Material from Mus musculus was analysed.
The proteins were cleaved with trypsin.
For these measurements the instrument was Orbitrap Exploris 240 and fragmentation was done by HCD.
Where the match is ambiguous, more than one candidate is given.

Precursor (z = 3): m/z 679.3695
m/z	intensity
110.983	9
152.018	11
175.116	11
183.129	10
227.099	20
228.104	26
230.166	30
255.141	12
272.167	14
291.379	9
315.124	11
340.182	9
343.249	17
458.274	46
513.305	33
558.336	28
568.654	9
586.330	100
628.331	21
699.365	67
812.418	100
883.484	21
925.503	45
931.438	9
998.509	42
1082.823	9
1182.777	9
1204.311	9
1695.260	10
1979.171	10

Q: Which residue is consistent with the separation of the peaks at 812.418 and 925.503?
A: The separation is 113.085, consistent with leucine or isoleucine (L/I) at residue mass 113.084.

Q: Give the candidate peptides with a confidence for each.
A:
  (+229.16)-LDGAPELLDALADQLPR: 0.99

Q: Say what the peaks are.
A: 586.330 b4, 812.418 b6, 699.365 y6, 458.274 b2, 925.503 b7, 998.509 y9, 513.305 y4, 230.166 tag ion, 558.336 a4, 628.331 y5, 883.484 y8, 227.099 internal PE, 343.249 b1, 272.167 y2, 255.141 y2-NH3, 315.124 internal ADQ, 175.116 y1, 340.182 internal PEL

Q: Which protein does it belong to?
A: Fibrinogen C domain-containing protein 1 (Fibcd1, A2AV25), residues 128 to 144.

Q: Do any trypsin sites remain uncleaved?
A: No missed sites.

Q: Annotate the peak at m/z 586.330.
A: The signal at m/z 586.330 corresponds to b4, namely the first 4 residues (LDGA), charge 1+.

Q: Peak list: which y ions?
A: y1, y2, y4, y5, y6, y8 and y9.